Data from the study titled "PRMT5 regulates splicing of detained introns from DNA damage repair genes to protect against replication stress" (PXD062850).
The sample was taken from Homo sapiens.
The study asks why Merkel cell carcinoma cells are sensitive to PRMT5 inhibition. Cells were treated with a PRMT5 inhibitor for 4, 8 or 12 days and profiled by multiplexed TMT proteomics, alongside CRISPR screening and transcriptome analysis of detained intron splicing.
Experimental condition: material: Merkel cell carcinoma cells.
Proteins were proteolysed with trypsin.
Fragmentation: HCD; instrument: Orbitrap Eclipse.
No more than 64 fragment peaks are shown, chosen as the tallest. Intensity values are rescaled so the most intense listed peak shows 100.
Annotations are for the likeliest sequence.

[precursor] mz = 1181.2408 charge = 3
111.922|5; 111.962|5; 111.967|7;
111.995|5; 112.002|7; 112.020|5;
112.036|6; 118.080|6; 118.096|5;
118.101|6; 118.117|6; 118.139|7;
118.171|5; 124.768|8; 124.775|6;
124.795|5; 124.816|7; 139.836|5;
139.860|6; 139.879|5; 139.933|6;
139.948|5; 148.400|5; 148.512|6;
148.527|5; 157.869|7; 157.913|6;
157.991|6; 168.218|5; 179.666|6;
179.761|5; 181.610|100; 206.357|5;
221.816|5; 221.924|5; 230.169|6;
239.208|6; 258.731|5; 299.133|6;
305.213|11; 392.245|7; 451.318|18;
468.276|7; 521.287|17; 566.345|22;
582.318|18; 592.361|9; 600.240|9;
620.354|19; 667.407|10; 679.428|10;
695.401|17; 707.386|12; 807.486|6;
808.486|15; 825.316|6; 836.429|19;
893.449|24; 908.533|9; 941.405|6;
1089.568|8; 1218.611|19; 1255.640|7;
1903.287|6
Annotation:
| m/z | ion |
|---|---|
| 451.318 | y1 |
| 566.345 | y2 |
| 679.428 | y3 |
| 807.486 | y4 |
| 908.533 | y5 |
| 1255.640 | y8 |
| 392.245 | b1 |
| 521.287 | b2 |
| 620.354 | b3 |
| 707.386 | b4 |
| 836.429 | b5 |
| 893.449 | b6 |
| 1089.568 | b8 |
| 1218.611 | b9 |
| 592.361 | a3 |
| 299.133 | internal PSN |
| 600.240 | internal PSNWD |
| 305.213 | intact tag |
Likeliest peptide: [TMTpro]-SEVSEGPVEPSNWDQNVQSMETQIDK[TMTpro]
ID confidence: 0.99
Mods: a TMTpro tag on the N-terminus and a TMTpro tag on K26; Intensity explained: 37%; Bonds covered: 14 of 25; From protein: YLP motif-containing protein 1 (YLPM1, P49750); Protein positions: 912-937; Organism: Homo sapiens; Measured neutral mass: 3540.701 Da; Order taken from the database: P7-V8, P10-Q18, S19-E21